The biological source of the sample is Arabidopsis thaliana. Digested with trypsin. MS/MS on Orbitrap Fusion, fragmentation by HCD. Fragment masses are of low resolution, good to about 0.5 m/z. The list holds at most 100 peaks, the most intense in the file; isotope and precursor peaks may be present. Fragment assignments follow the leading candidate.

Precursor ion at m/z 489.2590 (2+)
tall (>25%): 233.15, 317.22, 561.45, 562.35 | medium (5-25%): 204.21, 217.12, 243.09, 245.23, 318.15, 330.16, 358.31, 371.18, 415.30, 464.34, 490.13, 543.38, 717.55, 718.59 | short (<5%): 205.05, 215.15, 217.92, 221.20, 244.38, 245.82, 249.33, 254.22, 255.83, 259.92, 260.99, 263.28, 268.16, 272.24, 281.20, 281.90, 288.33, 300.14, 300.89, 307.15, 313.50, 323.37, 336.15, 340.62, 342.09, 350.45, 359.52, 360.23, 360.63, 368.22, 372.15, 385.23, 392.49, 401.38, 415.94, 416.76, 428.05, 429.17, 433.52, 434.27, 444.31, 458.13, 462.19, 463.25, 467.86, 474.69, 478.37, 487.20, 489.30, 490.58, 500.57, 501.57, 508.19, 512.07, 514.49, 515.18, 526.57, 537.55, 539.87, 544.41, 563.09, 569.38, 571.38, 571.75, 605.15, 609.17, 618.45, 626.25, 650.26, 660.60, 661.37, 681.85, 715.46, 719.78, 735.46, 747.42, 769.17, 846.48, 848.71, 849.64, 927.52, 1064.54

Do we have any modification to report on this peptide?
Nope.

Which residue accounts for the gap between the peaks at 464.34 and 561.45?
Peak-to-peak difference 97.11; matches proline (P), residue mass 97.05.

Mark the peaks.
204.21 = y2+; 317.22 = y3+; 464.34 = y4+; 561.45 = y5+; 281.20 = y5++; 717.55 = y7+; 318.15 = b3+; 661.37 = b6+; 543.38 = y5-H2O+; 243.09 = b2-H2O+; 300.14 = b3-H2O+; 233.15 = a2+; 562.35 = y5+ M+1; 718.59 = y7+ M+1

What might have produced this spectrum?
  EMGVPFLGK - 99%

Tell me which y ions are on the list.
y2, y3, y4, y5 and y7.